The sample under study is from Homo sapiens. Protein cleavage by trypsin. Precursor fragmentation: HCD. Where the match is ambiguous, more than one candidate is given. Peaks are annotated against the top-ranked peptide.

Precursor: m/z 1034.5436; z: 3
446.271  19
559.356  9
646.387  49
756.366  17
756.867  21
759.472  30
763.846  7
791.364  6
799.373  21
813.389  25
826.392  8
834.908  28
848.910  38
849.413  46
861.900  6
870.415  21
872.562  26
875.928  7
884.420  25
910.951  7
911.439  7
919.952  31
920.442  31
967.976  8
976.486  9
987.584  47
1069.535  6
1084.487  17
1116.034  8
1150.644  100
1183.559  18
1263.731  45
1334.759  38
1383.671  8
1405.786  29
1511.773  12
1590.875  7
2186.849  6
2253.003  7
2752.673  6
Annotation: [(446.271, "y4"), (559.356, "y5 +I"), (646.387, "y6 +S"), (759.472, "y7 +L"), (872.562, "y8 +L"), (987.584, "y9 +D"), (1150.644, "y10 +Y"), (1263.731, "y11 +I"), (1334.759, "y12 +A"), (1405.786, "y13 +A"), (1590.875, "y15 +NA"), (1084.487, "b9"), (1183.559, "b10 +V"), (1383.671, "b12 +SL"), (756.366, "b13^2+ +Q"), (813.389, "b14^2+ +N"), (848.910, "b15^2+ +A"), (884.420, "b16^2+ +A"), (919.952, "b17^2+ +A"), (976.486, "b18^2+ +I"), (910.951, "b17-H2O^2+"), (911.439, "b17-NH3^2+"), (967.976, "b18-NH3^2+"), (756.867, "b13^2+ 13C"), (849.413, "b15^2+ 13C")]
Leading candidate: VPEQEEDRTVSLQNAAAIYDLLSITLGR
Reliability: 0.99
Theoretical neutral mass: 3100.6041 Da
Explained intensity: 79%
Protein: Tetratricopeptide repeat protein 7A (TTC7A, Q9ULT0)
Location: 365-392
Taxon: Homo sapiens
Precursor neutral mass: 3100.609 Da
Residues whose order the peaks leave open: V1-T9, S11-L12, T25-R28